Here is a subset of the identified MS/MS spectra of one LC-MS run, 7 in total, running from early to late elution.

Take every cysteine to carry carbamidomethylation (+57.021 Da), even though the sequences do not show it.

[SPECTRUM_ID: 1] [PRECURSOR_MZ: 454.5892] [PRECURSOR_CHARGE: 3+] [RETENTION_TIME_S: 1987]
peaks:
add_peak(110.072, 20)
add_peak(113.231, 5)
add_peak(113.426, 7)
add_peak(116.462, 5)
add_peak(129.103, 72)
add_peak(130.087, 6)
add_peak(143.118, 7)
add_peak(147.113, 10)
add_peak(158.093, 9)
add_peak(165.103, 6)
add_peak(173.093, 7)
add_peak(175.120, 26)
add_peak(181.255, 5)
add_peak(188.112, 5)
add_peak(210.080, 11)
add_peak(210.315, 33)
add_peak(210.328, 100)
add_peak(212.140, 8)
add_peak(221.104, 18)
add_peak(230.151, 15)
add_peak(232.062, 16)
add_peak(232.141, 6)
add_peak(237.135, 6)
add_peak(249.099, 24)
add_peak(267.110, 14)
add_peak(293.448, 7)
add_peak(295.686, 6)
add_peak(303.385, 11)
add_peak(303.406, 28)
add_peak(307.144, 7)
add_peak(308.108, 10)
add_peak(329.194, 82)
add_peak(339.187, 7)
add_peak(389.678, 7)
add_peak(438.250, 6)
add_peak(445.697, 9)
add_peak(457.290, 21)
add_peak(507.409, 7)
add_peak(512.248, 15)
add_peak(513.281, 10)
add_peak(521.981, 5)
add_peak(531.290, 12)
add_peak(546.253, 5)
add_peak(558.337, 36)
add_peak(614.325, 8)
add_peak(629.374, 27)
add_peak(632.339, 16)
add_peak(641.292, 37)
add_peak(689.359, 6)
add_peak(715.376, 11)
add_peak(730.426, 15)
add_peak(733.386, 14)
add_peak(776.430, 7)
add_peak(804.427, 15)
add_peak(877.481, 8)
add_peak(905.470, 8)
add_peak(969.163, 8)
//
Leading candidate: ARTTTTTATKPGR - 99%
Modifications: none
Cleavages seen: 8 of 12
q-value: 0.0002
Protein's organism: Drosophila melanogaster
Ions assigned:
158.093 → y1-NH3
165.103 → b3^2+
175.120 → y1
232.141 → y2
329.194 → b3
457.290 → y4
513.281 → b5-H2O
531.290 → b5
558.337 → y5
614.325 → b6-H2O
629.374 → y6
632.339 → b6
715.376 → b7-H2O
730.426 → y7
733.386 → b7
776.430 → a8
804.427 → b8
877.481 → a9
905.470 → b9

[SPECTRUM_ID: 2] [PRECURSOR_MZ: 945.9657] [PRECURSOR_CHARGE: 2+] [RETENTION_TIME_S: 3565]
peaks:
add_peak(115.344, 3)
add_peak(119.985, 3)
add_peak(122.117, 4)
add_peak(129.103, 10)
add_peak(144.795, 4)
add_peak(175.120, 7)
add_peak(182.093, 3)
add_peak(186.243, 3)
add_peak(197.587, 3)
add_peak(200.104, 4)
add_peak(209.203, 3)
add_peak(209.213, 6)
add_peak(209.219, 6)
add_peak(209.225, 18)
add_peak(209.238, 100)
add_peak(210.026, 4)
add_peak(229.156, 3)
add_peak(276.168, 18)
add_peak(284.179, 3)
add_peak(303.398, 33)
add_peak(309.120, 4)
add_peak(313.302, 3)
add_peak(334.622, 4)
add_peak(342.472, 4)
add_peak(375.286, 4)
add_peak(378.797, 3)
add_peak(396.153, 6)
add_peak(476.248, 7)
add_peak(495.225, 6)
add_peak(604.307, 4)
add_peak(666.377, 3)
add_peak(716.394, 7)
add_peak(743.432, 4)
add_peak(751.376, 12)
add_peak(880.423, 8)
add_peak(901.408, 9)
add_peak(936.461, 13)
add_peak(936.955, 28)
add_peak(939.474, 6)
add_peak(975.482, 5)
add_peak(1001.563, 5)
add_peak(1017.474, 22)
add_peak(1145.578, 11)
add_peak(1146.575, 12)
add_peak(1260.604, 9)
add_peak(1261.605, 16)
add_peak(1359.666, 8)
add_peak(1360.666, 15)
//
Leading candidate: QASGSVVDKHEFQAETR with an M+2 precursor - 99%
Modifications: none
Cleavages seen: 11 of 16
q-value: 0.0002
Protein's organism: Drosophila melanogaster
Ions assigned:
175.120 → y1
182.093 → b2-H2O
200.104 → b2
276.168 → y2
476.248 → y4
604.307 → y5
751.376 → y6
880.423 → y7
936.461 → precursor-NH3^2+
936.955 → precursor-NH3^2+ iso1
1017.474 → y8
1145.578 → y9
1146.575 → y9 iso1
1260.604 → y10
1261.605 → y10 iso1
1359.666 → y11
1360.666 → y11 iso1

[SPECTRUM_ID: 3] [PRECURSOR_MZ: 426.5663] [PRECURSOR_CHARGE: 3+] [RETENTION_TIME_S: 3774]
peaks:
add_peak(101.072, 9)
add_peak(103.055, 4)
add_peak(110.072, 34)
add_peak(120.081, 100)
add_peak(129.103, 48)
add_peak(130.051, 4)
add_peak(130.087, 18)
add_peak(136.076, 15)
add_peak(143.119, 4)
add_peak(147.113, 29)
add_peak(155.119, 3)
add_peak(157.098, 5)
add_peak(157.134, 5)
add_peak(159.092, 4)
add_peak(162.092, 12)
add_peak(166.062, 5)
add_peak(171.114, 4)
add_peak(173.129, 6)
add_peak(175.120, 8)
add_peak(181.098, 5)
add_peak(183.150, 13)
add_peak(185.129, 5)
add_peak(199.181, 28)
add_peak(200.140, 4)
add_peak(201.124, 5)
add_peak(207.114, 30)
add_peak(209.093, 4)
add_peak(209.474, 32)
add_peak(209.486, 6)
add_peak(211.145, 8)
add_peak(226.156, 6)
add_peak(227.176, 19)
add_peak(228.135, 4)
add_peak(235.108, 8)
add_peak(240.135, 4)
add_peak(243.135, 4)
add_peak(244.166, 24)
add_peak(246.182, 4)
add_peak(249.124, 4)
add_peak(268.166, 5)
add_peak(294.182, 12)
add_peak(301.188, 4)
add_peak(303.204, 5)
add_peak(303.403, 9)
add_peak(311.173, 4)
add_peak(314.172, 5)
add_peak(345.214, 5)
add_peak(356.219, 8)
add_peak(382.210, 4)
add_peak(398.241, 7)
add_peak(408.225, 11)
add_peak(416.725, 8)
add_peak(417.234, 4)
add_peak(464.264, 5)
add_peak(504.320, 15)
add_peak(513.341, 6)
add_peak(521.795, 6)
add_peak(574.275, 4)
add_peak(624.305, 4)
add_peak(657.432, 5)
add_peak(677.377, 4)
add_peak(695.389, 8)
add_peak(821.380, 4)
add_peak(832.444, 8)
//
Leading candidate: FSPLHNVHTPK with an M+1 precursor - 99%
Modifications: none
Cleavages seen: 6 of 10
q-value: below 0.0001
Ions assigned:
110.072 → imm H
120.081 → imm F
129.103 → y1-H2O
130.087 → y1-NH3
147.113 → y1
183.150 → internal PL-CO
207.114 → a2
211.145 → internal PL
226.156 → y2-H2O
235.108 → b2
244.166 → y2
345.214 → y3
416.725 → y7^2+
464.264 → y4-H2O
521.795 → y9^2+
677.377 → y6-H2O
695.389 → y6
832.444 → y7

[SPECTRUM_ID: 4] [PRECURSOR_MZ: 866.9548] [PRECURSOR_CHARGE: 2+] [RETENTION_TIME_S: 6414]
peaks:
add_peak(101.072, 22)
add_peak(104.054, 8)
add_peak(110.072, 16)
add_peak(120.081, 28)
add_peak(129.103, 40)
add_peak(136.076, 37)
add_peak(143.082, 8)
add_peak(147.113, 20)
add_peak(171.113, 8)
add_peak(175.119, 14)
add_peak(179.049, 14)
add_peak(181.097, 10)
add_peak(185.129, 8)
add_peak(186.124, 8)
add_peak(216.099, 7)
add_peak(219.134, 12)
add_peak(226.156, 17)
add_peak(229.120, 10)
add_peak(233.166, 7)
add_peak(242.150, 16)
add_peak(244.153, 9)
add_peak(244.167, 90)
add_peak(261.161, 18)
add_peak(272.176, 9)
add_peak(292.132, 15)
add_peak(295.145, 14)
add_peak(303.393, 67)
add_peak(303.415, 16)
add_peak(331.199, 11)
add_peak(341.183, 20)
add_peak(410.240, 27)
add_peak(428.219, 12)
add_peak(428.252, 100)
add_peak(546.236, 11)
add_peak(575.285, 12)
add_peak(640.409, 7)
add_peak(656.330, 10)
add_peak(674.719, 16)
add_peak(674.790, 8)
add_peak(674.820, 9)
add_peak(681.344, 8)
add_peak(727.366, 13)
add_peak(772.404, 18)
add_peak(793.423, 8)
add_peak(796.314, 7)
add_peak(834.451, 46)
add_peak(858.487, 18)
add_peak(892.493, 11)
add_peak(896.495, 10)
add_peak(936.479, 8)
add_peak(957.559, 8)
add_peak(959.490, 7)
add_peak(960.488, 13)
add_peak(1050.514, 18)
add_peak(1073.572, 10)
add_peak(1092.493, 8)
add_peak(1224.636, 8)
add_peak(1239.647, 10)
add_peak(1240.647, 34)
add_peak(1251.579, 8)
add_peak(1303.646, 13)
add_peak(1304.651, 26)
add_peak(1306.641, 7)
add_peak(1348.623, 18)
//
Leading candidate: KGMNDLLGM[Oxidation]DLVPSPK with an M+2 precursor - 99%
Modifications: oxidation on M9
Cleavages seen: 8 of 15
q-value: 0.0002
Protein's organism: Drosophila melanogaster
Ions assigned:
104.054 → imm M
129.103 → y1-H2O
147.113 → y1
186.124 → b2
226.156 → y2-H2O
244.167 → y2
331.199 → y3
410.240 → y4-H2O
428.252 → y4
546.236 → b5
640.409 → y6
772.404 → b7
959.490 → y9
960.488 → y9 iso1
1239.647 → b12-CH4SO
1240.647 → b12-CH4SO iso1
1303.646 → b12
1304.651 → b12 iso1

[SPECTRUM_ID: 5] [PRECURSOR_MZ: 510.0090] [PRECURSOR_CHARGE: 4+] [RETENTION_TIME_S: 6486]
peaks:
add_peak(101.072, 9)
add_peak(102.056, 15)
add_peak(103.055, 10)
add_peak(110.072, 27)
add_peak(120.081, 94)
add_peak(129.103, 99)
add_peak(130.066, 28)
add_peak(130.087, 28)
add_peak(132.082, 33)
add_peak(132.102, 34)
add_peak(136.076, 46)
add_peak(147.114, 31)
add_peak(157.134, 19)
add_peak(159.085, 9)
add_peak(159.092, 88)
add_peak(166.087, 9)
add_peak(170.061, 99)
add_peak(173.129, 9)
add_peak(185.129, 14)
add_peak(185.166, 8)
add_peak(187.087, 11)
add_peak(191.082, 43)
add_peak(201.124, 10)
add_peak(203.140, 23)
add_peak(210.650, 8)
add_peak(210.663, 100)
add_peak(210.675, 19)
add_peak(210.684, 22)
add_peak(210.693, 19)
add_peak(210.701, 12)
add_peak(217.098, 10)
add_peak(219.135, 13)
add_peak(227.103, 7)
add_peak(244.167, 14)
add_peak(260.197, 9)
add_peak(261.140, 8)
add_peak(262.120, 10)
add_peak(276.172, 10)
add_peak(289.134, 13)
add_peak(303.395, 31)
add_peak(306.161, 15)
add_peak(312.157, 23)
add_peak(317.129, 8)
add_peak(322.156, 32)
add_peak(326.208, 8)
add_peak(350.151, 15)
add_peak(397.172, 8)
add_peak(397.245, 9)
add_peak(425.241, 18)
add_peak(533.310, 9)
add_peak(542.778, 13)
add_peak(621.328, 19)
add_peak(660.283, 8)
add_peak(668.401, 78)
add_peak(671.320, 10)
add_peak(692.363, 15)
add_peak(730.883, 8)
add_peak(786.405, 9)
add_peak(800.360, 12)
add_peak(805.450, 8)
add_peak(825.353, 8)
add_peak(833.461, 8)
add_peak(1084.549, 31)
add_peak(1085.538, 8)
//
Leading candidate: WFNQTFKPDTTHSWLK with an M+1 precursor - 90%
Modifications: none
Cleavages seen: 5 of 15
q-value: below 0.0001
Protein's organism: Drosophila melanogaster
Ions assigned:
101.072 → imm Q
110.072 → imm H
120.081 → imm F
129.103 → y1-H2O
130.087 → y1-NH3
147.114 → y1
159.092 → imm W
260.197 → y2
306.161 → a2
533.310 → y4
542.778 → y9^2+
660.283 → b5-NH3
730.883 → y12^2+
786.405 → y13-NH3^2+
1084.549 → y9

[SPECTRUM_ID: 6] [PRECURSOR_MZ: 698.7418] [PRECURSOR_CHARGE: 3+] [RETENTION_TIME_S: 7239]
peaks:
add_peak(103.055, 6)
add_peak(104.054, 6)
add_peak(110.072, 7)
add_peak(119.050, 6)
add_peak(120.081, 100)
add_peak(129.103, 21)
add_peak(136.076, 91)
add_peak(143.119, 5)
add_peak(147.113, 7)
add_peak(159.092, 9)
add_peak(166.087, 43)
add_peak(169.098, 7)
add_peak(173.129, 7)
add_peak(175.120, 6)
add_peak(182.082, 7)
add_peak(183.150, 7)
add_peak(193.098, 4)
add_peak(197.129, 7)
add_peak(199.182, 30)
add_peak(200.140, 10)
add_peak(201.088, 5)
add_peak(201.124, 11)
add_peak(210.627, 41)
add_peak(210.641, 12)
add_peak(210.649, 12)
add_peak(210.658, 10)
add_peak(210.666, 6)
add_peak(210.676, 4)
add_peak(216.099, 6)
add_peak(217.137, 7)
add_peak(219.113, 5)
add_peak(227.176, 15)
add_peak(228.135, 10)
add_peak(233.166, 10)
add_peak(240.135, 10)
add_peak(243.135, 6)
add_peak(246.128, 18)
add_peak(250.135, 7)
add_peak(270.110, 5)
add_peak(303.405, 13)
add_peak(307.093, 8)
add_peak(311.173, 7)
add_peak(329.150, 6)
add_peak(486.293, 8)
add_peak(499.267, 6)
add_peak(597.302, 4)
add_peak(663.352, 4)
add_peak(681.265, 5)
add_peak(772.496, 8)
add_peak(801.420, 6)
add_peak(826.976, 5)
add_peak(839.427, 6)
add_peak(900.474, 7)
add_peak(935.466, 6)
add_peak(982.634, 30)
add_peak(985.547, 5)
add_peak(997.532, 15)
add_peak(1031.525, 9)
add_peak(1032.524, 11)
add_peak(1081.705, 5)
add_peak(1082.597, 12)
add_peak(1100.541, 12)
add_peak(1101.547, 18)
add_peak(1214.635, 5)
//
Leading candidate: IITNPVNTCVPIAAEILKK - 90%
Modifications: only the fixed ones
Cleavages seen: 6 of 18
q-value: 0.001
Protein's organism: Drosophila melanogaster
Ions assigned:
129.103 → y1-H2O
147.113 → y1
199.182 → a2
227.176 → b2
772.496 → y7
826.976 → y15^2+
982.634 → y9
1081.705 → y10

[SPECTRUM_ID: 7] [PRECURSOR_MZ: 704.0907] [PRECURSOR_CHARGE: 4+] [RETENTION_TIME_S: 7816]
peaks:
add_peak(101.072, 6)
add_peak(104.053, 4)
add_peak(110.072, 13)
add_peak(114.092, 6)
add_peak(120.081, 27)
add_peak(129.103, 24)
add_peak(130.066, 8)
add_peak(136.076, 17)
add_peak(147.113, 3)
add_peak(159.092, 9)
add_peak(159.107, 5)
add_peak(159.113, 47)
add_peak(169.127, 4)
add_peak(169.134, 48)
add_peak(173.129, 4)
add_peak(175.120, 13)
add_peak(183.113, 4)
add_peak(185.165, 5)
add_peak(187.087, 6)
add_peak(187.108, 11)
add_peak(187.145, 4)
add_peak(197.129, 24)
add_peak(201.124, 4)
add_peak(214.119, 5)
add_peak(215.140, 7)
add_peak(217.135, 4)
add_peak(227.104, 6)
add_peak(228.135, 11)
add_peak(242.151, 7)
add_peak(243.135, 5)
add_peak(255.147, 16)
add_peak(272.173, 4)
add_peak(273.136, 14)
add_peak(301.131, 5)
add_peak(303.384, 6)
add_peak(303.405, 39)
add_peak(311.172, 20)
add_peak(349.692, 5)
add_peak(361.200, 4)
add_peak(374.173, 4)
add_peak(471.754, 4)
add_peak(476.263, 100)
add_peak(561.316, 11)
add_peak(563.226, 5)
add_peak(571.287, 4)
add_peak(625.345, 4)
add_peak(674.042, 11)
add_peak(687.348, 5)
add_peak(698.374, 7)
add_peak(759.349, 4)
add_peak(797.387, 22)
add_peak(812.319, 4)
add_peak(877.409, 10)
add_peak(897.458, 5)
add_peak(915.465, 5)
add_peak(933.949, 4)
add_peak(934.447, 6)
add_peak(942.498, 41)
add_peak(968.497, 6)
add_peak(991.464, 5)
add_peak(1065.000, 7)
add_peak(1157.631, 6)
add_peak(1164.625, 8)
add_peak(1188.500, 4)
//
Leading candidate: SVPVNWFDIGHDGDDSKPFHSLWR with an M+2 precursor - 85% / SVPVN[Deamidated]WFDIGHDGDDSKPFHSLWR with an M+1 precursor - 5%
A deamidated peptide is hard to tell from a heavier isotope of the unmodified one.
Modifications: none
Cleavages seen: 11 of 23
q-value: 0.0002
Ions assigned under the best match:
110.072 → imm H
120.081 → imm F
159.092 → imm W
159.113 → a2
175.120 → y1
187.108 → b2
311.172 → internal PVN
349.692 → y5^2+
361.200 → y2
471.754 → y7^2+
561.316 → y4
563.226 → internal NWFD
698.374 → y5
759.349 → internal PVNWFD
877.409 → y15^2+
933.949 → y16^2+
934.447 → y16^2+ iso1
942.498 → y7
991.464 → y17^2+
1065.000 → y18^2+
1157.631 → y9

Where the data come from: The sample originates from Drosophila melanogaster. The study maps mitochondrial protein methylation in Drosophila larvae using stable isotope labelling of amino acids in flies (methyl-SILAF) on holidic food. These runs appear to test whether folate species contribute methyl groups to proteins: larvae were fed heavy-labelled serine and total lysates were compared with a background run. The digest was prepared with trypsin. Fragmentation type: HCD.